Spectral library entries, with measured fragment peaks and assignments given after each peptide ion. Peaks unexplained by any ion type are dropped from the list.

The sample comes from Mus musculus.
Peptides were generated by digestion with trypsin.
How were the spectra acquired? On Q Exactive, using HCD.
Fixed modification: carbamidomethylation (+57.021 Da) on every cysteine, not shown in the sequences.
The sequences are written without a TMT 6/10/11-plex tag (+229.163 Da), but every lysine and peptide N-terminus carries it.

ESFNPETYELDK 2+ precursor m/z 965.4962
136.075 7 imm Y
227.102 6 internal-PE
230.170 99 tag ion
310.139 4 internal-PET-H2O
328.149 5 internal-PET
331.217 21 a1
359.212 37 b1
376.275 100 y1
418.249 11 a2
446.244 31 b2
491.302 18 y2
565.317 19 a3
575.301 5 b3-H2O
593.312 26 b3
604.386 20 y3
620.254 4 internal-PETYE
679.360 21 a4
690.328 3 b4-NH3
707.355 69 b4
733.428 14 y4
804.408 3 b5
896.492 13 y5
905.456 5 a6
933.450 14 b6
956.487 9 parent-H2O^2
997.538 15 y6
1016.488 5 b7-H2O
1034.499 9 b7
1126.586 3 y7
1169.572 4 a8
1179.545 3 b8-H2O
1197.561 6 b8
1205.625 3 y8-H2O
1223.634 39 y8
1326.603 12 b9
1337.676 8 y9
1439.686 4 b10
1484.747 4 y10
1554.715 14 b11
1571.774 7 y11
Confidence in the match: secure, 99%

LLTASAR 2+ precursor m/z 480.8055
112.087 19 imm R-NH3
157.108 4 y1-H2O
158.092 34 y1-NH3
159.076 8 internal-AS
175.119 90 y1
215.139 4 internal-LT
229.129 14 y2-NH3
230.170 100 tag ion
246.156 7 y2
315.259 21 a1
316.161 11 y3-NH3
333.187 4 y3
343.254 35 b1
404.224 6 y4
456.338 23 b2
471.800 7 parent-H2O^2
505.273 15 y5
529.391 3 a3
539.376 7 b3-H2O
557.386 30 b3
600.431 4 a4
610.411 5 b4-H2O
618.356 23 y6
628.422 27 b4
687.460 5 a5
697.443 15 b5-H2O
715.454 24 b5
786.492 5 b6
Confidence in the match: secure, 99%

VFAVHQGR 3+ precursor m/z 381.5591
110.071 100 imm H
120.081 20 imm F
158.092 10 y1-NH3
175.119 17 y1
215.113 4 y2-NH3
230.170 13 tag ion
232.140 18 y2
249.132 23 y4^2
266.124 7 internal-HQ
301.243 12 a1
329.238 34 b1
342.188 5 y3-H2O
343.172 10 y3-NH3
360.198 40 y3
448.312 7 a2
476.307 53 b2
497.257 28 y4
519.349 11 a3
547.343 52 b3
596.326 6 y5
646.411 13 b4
667.361 4 y6
Confidence in the match: secure, 99%

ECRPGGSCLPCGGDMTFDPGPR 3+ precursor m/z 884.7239
112.087 1 imm R-NH3
120.081 3 imm F
133.043 2 imm C(cam)
155.081 3 internal-PG
175.119 5 y1
230.170 12 tag ion
255.145 6 y2-NH3
258.091 3 internal-PC
272.171 5 y2
312.166 3 y3-NH3
331.218 1 a1
359.212 3 b1
409.219 12 y4-NH3
426.245 100 y4
487.160 5 internal-PCGGD
567.255 6 b8^2
623.796 4 b9^2
658.318 2 b3-NH3
675.342 2 b3
752.338 2 b11^2
866.872 14 b14^2
920.430 2 y8
932.388 2 b15^2
973.909 2 b16-H2O^2
982.916 2 b16^2
1113.963 13 b18^2
1116.477 2 b8-NH3
1149.500 2 y11
1218.592 8 a9
1229.556 2 b9-NH3
1246.588 4 b9
1406.579 3 y13
Confidence in the match: secure, 99%